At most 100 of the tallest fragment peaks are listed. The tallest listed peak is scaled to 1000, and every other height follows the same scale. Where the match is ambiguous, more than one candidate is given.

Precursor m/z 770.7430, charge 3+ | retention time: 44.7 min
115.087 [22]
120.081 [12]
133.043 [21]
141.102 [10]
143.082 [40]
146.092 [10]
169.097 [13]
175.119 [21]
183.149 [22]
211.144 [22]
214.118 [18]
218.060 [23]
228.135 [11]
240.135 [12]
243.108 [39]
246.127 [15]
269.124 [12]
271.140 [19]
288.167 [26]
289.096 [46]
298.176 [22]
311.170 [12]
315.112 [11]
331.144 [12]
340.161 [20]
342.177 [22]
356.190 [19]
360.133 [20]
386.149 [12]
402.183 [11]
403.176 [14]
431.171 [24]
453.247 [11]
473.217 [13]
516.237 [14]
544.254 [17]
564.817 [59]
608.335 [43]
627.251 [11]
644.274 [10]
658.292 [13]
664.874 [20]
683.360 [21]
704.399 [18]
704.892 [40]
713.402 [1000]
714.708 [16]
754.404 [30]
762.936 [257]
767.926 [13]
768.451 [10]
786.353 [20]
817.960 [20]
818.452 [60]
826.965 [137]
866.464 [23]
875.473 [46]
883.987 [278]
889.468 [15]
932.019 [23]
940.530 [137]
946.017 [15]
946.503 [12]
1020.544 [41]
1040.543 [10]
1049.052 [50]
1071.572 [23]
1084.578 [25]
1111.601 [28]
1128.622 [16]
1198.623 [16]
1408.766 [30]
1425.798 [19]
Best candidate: AAAGC[+57.0215]LNQVPLSPFLAGPRNTR
Assignment confidence: 99%
Molecular formula: C100H164N32O29S
Mass error: +0.4 ppm
Intensity explained: 89%
Cleavages seen: 12 of 21
Measured neutral mass: 2309.207 Da
Labelled peaks: y13²⁺ = 713.402 | y16²⁺ = 883.987 | y14²⁺ = 762.936 | y17²⁺ = 940.530 | y15²⁺ = 826.965 | y15-NH3²⁺ = 818.452 | y10²⁺ = 564.817 | y19²⁺ = 1049.052 | y16-NH3²⁺ = 875.473 | int. AGC[+57.0215] = 289.096 | y11²⁺ = 608.335 | y18²⁺ = 1020.544 | y13-NH3²⁺ = 704.892 | b2 = 143.082 | int. NQ = 243.108 | y13-NH3 = 1408.766 | y10-NH3 = 1111.601 | y20²⁺ = 1084.578 | b5 = 431.171 | int. GC[+57.0215] = 218.060 | y17-NH3²⁺ = 932.019 | a2 = 115.087 | int. PL-CO = 183.149 | int. NQV = 342.177 | int. PLS = 298.176 | int. PL = 211.144 | y1 = 175.119 | immonium C(cam) = 133.043 | y6-NH3 = 683.360 | b8 = 786.353 | y12²⁺ = 664.874 | int. AAGC[+57.0215] = 360.133 | y15-H2O²⁺ = 817.960 | b4 = 271.140 | y13 = 1425.798 | int. LNQ = 356.190 | y13-H2O²⁺ = 704.399 | b3 = 214.118 | b6 = 544.254 | y10 = 1128.622 | y11-NH3 = 1198.623 | a5 = 403.176 | b7 = 658.292 | int. GC[+57.0215]L = 331.144 | immonium F = 120.081 | int. AGC[+57.0215]L = 402.183 | int. LN = 228.135 | y19-NH3²⁺ = 1040.543

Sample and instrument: Conditions of this sample: run type: standard. Fragmentation = HCD. Material: synthetic peptides.